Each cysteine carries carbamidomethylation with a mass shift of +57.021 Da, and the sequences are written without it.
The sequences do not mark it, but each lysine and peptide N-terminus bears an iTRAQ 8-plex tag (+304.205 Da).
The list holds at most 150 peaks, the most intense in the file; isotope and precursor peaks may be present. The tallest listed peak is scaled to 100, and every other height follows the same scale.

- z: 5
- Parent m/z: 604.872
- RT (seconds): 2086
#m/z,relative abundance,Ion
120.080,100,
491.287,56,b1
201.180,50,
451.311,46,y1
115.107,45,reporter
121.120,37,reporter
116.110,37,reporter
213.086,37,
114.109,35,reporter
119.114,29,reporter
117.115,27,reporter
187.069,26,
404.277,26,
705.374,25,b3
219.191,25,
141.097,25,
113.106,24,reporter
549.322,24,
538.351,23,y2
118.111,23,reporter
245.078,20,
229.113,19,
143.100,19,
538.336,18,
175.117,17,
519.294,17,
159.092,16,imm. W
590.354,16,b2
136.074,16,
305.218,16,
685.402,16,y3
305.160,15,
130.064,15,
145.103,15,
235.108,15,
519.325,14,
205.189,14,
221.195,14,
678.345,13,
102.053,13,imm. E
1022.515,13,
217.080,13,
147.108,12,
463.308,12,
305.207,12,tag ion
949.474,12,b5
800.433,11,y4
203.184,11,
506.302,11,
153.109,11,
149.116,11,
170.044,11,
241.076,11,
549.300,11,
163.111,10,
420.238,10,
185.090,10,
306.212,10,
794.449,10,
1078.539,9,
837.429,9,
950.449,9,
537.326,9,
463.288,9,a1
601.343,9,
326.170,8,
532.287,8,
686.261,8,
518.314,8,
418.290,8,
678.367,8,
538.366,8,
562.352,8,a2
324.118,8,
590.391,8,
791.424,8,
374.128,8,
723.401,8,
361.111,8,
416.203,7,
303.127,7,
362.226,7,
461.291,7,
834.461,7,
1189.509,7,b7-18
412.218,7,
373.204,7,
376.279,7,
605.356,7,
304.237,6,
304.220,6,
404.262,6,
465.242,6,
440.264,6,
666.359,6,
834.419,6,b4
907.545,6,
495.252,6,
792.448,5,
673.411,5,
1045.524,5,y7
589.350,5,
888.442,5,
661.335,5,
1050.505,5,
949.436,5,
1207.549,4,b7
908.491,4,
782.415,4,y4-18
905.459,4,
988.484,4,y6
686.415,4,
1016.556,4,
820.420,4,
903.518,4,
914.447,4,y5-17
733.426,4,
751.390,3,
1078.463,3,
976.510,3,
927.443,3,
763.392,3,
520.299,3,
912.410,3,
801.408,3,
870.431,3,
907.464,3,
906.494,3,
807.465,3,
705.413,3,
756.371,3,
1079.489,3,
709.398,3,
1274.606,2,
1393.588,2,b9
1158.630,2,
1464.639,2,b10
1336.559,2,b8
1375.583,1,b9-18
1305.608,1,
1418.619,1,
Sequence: WVDEDEEEGAGEPDLGGMDFSK, 90%
Modifications: only the fixed ones | Theoretical neutral mass: 3019.3854 Da | Measured neutral mass: 3019.324 Da | Order not fixed by the main ion series: G11-L15, G17-M18

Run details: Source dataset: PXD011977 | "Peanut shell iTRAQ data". Source species: Arachis hypogaea. Recorded for this sample: run type: fraction series; material: shell; extract: high-pH reversed-phase peptide fraction; itraq channels: mixed treatment conditions. The peptides come from proteins digested with trypsin. The mass spectrometer used for acquisition was TripleTOF 5600.